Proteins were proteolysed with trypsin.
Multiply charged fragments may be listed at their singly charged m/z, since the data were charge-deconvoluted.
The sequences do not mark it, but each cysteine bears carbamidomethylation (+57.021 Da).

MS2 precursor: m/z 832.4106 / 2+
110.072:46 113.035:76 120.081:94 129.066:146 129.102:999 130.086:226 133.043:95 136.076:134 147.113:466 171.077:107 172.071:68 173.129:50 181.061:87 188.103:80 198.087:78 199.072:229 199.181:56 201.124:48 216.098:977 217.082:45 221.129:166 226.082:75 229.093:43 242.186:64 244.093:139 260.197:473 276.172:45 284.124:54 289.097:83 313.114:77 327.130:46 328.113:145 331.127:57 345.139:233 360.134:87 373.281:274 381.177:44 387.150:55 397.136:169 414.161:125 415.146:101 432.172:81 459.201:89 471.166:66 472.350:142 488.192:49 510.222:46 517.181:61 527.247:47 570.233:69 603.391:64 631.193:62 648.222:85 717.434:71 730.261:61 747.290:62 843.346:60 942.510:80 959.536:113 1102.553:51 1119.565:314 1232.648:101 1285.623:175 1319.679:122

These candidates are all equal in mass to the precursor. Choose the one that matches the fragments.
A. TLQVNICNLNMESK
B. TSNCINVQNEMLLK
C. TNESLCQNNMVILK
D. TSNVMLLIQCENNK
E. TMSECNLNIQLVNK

C
Matching the b and y ions to the spectrum gives 1 for A, 3 for B, 13 for C, 1 for D and 1 for E.

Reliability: very high, 99%
Annotation:
* 129.10 = y1-H2O
* 130.09 = y1-NH3
* 133.04 = immonium C(cam)
* 147.11 = y1
* 173.13 = int SL-CO
* 188.10 = a2
* 198.09 = b2-H2O
* 199.07 = b2-NH3
* 201.12 = int SL
* 216.10 = b2
* 217.08 = int ES
* 226.08 = int NE-H2O
* 229.09 = int NN
* 242.19 = y2-H2O
* 244.09 = int NE
* 260.20 = y2
* 289.10 = int CQ
* 313.11 = int NES-H2O
* 327.13 = b3-H2O
* 328.11 = b3-NH3
* 331.13 = int NES
* 345.14 = b3
* 360.13 = int NNM
* 373.28 = y3
* 414.16 = b4-H2O
* 415.15 = b4-NH3
* 432.17 = b4
* 459.20 = int NNMV
* 472.35 = y4
* 488.19 = int QNNM
* 517.18 = int CQNN
* 527.25 = b5-H2O
* 603.39 = y5
* 717.43 = y6
* 942.51 = y8-NH3
* 959.54 = y8
* 1119.57 = y9
* 1232.65 = y10
* 1319.68 = y11